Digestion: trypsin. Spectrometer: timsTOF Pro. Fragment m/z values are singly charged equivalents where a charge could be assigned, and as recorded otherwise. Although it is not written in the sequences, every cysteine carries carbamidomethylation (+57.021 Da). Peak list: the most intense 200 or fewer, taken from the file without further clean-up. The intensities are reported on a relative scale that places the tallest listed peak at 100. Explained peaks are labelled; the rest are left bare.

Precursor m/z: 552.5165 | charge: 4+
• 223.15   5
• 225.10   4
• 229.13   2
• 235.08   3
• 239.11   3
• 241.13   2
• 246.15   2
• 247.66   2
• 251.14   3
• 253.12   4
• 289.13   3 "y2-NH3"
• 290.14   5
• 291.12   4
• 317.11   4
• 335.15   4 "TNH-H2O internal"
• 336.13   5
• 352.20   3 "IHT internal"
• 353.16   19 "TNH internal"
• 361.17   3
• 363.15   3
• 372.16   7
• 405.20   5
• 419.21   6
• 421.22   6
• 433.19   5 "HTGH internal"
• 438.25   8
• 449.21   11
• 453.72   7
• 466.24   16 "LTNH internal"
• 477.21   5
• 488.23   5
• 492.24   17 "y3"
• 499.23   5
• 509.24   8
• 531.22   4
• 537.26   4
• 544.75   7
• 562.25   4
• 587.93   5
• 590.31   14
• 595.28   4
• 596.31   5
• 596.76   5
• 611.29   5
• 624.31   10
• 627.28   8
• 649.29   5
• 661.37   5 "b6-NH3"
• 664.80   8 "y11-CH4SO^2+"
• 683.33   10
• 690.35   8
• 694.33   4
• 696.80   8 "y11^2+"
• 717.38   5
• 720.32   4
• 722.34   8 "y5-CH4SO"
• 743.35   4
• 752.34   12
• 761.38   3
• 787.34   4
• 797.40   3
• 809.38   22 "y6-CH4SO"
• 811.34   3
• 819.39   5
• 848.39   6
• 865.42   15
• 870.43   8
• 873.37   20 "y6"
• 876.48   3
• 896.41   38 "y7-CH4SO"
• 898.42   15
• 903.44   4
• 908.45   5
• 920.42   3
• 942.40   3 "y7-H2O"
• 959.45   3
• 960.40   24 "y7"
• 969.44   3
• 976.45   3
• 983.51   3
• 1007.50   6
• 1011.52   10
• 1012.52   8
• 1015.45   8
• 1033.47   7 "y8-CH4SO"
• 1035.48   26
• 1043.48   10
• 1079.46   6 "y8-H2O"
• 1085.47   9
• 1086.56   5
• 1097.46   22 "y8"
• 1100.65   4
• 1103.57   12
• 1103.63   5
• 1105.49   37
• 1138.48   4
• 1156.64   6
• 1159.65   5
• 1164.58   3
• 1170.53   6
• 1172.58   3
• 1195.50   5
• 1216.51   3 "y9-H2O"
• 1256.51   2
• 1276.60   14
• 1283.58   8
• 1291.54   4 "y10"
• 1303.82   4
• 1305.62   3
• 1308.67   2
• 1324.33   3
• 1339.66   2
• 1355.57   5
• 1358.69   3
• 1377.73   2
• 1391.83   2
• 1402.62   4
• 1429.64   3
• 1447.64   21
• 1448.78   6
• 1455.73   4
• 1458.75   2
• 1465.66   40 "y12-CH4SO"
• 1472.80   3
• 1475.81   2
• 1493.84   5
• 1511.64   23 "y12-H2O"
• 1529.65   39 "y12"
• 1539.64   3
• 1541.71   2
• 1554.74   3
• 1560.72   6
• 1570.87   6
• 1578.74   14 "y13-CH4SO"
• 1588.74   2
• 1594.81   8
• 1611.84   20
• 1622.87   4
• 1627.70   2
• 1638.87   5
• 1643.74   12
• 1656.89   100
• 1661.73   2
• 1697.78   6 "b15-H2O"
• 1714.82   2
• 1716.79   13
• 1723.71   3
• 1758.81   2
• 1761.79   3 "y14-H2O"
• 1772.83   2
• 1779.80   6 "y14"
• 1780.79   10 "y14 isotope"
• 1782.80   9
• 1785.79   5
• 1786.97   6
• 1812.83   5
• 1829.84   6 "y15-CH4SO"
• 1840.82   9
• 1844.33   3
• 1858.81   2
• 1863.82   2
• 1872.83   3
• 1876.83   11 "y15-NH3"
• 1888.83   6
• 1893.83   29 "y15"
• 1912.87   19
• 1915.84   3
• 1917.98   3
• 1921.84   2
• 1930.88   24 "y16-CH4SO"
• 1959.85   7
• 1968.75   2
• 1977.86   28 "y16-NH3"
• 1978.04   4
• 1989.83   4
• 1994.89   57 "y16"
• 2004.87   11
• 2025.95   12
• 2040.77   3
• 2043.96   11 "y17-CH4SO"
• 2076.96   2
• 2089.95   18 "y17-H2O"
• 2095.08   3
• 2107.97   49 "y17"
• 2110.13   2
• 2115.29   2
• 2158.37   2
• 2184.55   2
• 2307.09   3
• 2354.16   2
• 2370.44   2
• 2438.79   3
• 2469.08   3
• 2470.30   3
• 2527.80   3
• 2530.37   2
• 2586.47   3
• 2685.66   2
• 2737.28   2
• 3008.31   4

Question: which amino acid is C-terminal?
R, arginine.

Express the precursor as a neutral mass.
It comes to 2206.037 Da, via (m/z − 1.00728) × 4.

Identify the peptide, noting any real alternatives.
VLTNHIHTGHHSSM[Oxidation]FWMR (probable)

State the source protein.
Protein arginine N-methyltransferase 5 (Prmt5, Q8CIG8), residues 137 to 154.

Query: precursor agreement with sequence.
Since the calculated m/z is 552.5151, the error works out to +2.5 ppm.

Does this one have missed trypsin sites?
Missed sites: 0.

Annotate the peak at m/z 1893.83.
That's y15 at m/z 1893.83, in other words the last 15 residues (NHIHTGHHSSMFWMR), charge 1+.